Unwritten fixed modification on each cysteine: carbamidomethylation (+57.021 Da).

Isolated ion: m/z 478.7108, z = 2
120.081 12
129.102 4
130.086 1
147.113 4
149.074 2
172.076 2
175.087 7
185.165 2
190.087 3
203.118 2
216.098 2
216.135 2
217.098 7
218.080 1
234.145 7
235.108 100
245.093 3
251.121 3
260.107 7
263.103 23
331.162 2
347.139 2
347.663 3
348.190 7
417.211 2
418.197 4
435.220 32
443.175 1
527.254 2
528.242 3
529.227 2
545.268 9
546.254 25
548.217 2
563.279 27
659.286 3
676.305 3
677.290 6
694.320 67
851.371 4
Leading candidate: DFMQSNSK
Confidence: 99%
Not ruled out: none found
Modified residues: none
Monoisotopic mass: 955.4069 Da
Error: +0.1 ppm
Explained intensity: 89%
Backbone bonds with an ion: 6 of 7
Protein: SH3 domain-binding glutamic acid-rich protein homolog (LOC113495051, A0A7E5VMD0)
Residues: 49-56
Species: Trichoplusia ni
Precursor neutral mass: 955.407 Da
Order not fixed by the main ion series: D1-F2
Labelled peaks:
120.081: F immonium
129.102: y1-H2O
130.086: y1-NH3
147.113: y1
216.098: int QS
216.135: y2-H2O
234.145: y2
235.108: a2
245.093: b2-H2O
260.107: int MQ
263.103: b2
331.162: y3-NH3
347.139: int MQS
347.663: y6 2+
348.190: y3
417.211: y4-H2O
418.197: y4-NH3
435.220: y4
545.268: y5-H2O
546.254: y5-NH3
563.279: y5
676.305: y6-H2O
677.290: y6-NH3
694.320: y6

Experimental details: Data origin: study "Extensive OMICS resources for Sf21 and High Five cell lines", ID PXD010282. Species in the dataset: Spodoptera frugiperda and Trichoplusia ni. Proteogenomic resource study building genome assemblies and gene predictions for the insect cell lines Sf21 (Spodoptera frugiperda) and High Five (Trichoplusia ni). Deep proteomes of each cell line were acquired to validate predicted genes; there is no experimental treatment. Protease: trypsin. The peak lists were processed by MaxQuant, which moves fragments of known charge to their 1+ m/z.